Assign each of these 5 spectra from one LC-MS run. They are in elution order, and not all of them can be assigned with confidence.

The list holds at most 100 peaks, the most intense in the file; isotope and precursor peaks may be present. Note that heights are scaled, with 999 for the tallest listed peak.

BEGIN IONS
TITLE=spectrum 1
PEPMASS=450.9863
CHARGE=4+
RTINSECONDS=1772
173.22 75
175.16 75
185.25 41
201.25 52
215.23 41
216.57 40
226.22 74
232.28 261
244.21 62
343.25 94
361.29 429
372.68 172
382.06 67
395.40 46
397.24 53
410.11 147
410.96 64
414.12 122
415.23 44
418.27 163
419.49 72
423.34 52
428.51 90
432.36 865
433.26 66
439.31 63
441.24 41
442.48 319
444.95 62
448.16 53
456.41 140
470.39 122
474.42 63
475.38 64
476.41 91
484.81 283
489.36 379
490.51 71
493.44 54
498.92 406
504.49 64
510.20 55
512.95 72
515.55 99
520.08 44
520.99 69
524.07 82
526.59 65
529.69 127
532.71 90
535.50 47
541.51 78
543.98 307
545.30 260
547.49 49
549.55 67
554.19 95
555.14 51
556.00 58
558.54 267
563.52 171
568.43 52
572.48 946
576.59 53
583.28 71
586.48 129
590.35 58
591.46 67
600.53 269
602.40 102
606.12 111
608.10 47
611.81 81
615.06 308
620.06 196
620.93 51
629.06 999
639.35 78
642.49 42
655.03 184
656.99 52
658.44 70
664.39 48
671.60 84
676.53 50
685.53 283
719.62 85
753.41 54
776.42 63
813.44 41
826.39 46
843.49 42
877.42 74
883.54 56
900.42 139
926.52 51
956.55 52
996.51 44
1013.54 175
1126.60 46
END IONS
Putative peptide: DKSKDDH[Carbamidomethyl]LFLLAEGR
Match confidence: 40%
Other candidates: DKSKDD[Carbamidomethyl]HLFLLAEGR (prob. 15%); DKSKD[Carbamidomethyl]DHLFLLAEGR (prob. 15%)
Too few site-determining ions to place the modification firmly.
Peak labels (top candidate): y1 +R = 175.16; y2 +G = 232.28; y3 +E = 361.29; y4 +A = 432.36; y5 +L = 545.30; y6 +L = 658.44; y10+++ = 410.11; b2 +DK = 244.21; b7 = 883.54; b7++ = 442.48; b8 +L = 996.51; b8++ = 498.92; b9++ +F = 572.48; b10++ +L = 629.06; b11++ +L = 685.53; y3-H2O = 343.25; b2-H2O = 226.22; b9-H2O++ = 563.52; b10-H2O++ = 620.06; y4 M+1 = 433.26

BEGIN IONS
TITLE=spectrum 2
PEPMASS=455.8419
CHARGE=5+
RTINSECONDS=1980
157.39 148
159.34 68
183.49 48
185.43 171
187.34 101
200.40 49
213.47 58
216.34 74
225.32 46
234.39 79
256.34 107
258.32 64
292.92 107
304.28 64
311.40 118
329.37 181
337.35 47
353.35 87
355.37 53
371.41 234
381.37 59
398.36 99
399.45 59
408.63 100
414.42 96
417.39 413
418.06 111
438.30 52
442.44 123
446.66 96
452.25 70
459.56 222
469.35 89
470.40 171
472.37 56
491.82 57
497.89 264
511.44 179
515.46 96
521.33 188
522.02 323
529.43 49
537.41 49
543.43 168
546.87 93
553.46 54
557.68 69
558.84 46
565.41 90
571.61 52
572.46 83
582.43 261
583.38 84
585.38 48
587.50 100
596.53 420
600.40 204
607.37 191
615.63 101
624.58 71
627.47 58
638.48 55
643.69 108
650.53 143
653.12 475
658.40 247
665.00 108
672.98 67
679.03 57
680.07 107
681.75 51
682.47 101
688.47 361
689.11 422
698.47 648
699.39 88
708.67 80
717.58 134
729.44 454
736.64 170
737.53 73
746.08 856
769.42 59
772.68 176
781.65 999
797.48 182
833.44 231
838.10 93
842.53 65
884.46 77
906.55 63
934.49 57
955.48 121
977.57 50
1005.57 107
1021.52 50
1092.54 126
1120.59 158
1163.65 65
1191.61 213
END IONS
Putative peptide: LTNLSAIADALSRDPEHVHSK as its M+1 isotope
Match confidence: 99%
PTMs: none
Peak labels: y3 +HSK = 371.41; y4 +V = 470.40; y5 +H = 607.37; y5++ = 304.28; y7 +PE = 833.44; y7++ = 417.39; y10 +SRD = 1191.61; y10++ = 596.53; y11++ +L = 653.12; y12++ +A = 688.47; y12+++ = 459.56; y13++ +D = 746.08; y13+++ = 497.89; y14++ +A = 781.65; y15++ +I = 838.10; b3 +LTN = 329.37; b4 +L = 442.44; b5 +S = 529.43; b6 +A = 600.40; y10-H2O++ = 587.50; b5-H2O = 511.44; b6-H2O = 582.43

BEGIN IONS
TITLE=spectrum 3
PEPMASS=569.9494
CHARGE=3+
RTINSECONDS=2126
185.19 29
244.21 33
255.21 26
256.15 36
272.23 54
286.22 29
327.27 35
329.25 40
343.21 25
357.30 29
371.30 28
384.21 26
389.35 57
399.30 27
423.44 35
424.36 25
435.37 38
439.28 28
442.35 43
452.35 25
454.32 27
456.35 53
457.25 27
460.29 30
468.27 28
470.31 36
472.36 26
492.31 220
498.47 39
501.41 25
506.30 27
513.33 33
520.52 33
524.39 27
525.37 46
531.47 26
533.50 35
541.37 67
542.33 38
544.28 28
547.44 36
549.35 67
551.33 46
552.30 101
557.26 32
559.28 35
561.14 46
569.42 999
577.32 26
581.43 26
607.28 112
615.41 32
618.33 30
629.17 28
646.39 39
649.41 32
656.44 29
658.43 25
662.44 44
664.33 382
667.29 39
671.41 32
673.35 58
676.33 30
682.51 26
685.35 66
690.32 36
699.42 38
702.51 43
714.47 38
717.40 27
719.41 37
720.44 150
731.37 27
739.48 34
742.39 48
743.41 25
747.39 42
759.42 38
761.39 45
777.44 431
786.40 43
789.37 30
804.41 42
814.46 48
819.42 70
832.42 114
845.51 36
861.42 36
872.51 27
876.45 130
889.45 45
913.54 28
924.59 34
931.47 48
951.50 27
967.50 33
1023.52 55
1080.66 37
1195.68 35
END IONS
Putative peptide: AALADADGFVLD[Carbamidomethyl]GYPR
Match confidence: 70%
Peak labels: y2 +PR = 272.23; y3 +Y = 435.37; y4 +G = 492.31; y5 +D[Carbamidomethyl] = 664.33; y6 +L = 777.44; y6++ = 389.35; y7 +V = 876.45; y8 +F = 1023.52; y9 +G = 1080.66; y10 +D = 1195.68; b3 +AAL = 256.15; b4 +A = 327.27; b5 +D = 442.35; b6 +A = 513.33; b8 +DG = 685.35; b8++ = 343.21; b9 +F = 832.42; b10 +V = 931.47; y2-NH3 = 255.21; y6-H2O = 759.42; b8-H2O = 667.29

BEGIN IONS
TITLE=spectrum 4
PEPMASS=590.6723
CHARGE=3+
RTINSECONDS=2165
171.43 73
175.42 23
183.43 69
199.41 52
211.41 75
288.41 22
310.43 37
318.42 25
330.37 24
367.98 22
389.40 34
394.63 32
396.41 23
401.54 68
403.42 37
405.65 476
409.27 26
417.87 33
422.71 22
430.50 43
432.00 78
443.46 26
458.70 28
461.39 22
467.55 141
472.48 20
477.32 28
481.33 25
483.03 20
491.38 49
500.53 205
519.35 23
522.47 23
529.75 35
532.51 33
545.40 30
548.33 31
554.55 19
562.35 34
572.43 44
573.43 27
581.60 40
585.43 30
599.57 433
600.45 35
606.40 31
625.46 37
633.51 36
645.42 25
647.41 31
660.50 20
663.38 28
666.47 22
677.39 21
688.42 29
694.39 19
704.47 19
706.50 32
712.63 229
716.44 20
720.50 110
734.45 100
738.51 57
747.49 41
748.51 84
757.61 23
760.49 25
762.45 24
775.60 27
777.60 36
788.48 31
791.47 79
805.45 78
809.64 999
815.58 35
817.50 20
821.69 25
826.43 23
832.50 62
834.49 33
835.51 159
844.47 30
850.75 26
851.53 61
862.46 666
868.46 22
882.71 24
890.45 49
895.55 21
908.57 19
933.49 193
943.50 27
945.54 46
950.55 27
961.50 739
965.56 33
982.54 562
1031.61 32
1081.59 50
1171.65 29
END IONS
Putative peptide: [Carbamidomethyl]-AGAGPHGEAGVPLVVLLR
Match confidence: 35%
Other candidates: AGAGPHGE[Carbamidomethyl]AGVPLVVLLR (prob. 20%); AGAGPH[Carbamidomethyl]GEAGVPLVVLLR (prob. 15%)
Too few site-determining ions to place the modification firmly.
Peak labels (top candidate): y2 +LR = 288.41; y4 +VL = 500.53; y5 +V = 599.57; y6 +L = 712.63; y7 +P = 809.64; y7++ = 405.65; y15++ = 757.61; b6 = 548.33; b8 +GE = 734.45; b9 +A = 805.45; b10 +G = 862.46; b11 +V = 961.50; b13 +PL = 1171.65; y15-H2O++ = 748.51; b8-H2O = 716.44; y5 M+1 = 600.45

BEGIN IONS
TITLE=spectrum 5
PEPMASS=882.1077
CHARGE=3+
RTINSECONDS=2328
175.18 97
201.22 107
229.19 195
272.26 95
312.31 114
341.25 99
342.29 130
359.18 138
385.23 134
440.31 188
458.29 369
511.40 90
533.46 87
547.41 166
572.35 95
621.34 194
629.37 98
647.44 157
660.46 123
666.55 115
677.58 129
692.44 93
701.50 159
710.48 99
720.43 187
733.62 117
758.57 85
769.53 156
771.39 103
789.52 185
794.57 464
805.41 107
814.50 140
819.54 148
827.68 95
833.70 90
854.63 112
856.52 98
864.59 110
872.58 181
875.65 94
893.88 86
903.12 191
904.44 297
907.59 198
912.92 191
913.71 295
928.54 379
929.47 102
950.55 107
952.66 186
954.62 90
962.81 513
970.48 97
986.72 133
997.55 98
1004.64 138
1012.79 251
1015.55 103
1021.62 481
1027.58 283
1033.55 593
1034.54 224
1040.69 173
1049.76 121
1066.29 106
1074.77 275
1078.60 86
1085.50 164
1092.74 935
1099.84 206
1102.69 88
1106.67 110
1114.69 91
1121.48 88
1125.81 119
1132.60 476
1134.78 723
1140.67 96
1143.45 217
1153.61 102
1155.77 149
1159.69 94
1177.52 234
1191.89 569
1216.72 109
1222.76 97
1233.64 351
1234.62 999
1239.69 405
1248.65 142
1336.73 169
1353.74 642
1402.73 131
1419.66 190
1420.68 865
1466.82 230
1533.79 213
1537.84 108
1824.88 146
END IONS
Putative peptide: DDKVYVVGDDALNFANIFNKETR as its M+1 isotope
Match confidence: 99%
PTMs: none
Peak labels: y1 +R = 175.18; y4 +KET = 533.46; y5 +N = 647.44; y6 +F = 794.57; y7 +I = 907.59; y8 +N = 1021.62; y8++ = 511.40; y9 +A = 1092.74; y10 +F = 1239.69; y11 +N = 1353.74; y11++ = 677.58; y12 +L = 1466.82; y13 +A = 1537.84; y13++ = 769.53; y16 +GDD = 1824.88; y16++ = 912.92; y17++ +V = 962.81; y20++ +VYV = 1143.45; y21+++ +K = 805.41; b3 +DDK = 359.18; b4 +V = 458.29; b5 +Y = 621.34; b6 +V = 720.43; b7 +V = 819.54; b10 +GDD = 1106.67; b11 +A = 1177.52; b22++ = 1234.62; y5-H2O = 629.37; y11-NH3 = 1336.73; b4-H2O = 440.31; b14-H2O = 1533.79; a6 = 692.44; a10 = 1078.60

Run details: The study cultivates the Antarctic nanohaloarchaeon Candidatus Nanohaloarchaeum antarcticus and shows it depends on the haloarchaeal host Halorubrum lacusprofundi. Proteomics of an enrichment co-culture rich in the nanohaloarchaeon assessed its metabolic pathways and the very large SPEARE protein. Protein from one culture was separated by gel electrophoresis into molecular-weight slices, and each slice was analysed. The sample: run type: fraction series; organism: Candidatus Nanohaloarchaeum antarcticus with Halorubrum lacusprofundi (enrichment co-culture); material: cells (whole cell protein extract); extract: SDS-PAGE gel slice, in-gel trypsin digest; fraction: gel slice below 52 kDa. enzyme=trypsin. Measured on Orbitrap Fusion Lumos. Fragment masses are of low resolution, good to about 0.5 m/z.